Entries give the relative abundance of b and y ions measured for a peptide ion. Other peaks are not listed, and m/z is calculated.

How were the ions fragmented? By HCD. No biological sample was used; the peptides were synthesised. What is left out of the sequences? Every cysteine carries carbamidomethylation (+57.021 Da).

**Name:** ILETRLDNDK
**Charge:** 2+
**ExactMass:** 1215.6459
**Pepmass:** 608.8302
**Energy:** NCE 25
|m/z|Int.|Ion|
|---|---|---|
|147.113|0.57|y1|
|227.175|0.62|b2|
|262.140|0.17|y2|
|356.218|0.12|b3|
|376.183|0.66|y3|
|431.225|0.33|y7^2+|
|491.210|0.14|y4|
|495.746|0.38|y8^2+|
|535.777|0.03|b9^2+|
|552.288|0.91|y9^2+|
|604.294|0.11|y5|
|613.367|0.09|b5|
|726.451|0.09|b6|
|760.395|0.03|y6|
|841.478|0.75|b7|
|861.442|0.37|y7|
|955.521|0.17|b8|
|990.485|1.00|y8|
|1070.548|0.78|b9|
|1103.569|0.24|y9|

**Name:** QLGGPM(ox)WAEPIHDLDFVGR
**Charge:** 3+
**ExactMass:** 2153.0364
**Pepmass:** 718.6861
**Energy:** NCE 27
|m/z|Int.|Ion|
|---|---|---|
|175.119|0.25|y1|
|242.150|0.35|b2|
|478.277|0.27|y4|
|479.741|0.53|y8^2+|
|584.809|0.71|y10^2+|
|600.281|0.67|b6|
|649.330|0.26|y11^2+|
|684.849|0.43|y12^2+|
|706.388|0.17|y6|
|777.889|0.71|y13^2+|
|821.415|0.24|y7|
|899.933|0.48|y15^2+|
|956.954|1.00|y17^2+|
|958.474|0.41|y8|
|1168.611|0.28|y10|

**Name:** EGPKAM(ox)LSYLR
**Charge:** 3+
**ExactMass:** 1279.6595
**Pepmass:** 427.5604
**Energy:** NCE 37
|m/z|Int.|Ion|
|---|---|---|
|175.119|0.67|y1|
|187.071|0.01|b2|
|288.203|0.41|y2|
|412.219|0.05|b4|
|435.231|0.01|y7^2+|
|451.266|0.87|y3|
|483.256|0.01|b5|
|499.279|0.03|y8^2+|
|538.298|1.00|y4|
|630.292|0.01|b6|
|651.382|0.24|y5|
|798.418|0.01|y6|
|869.455|0.04|y7|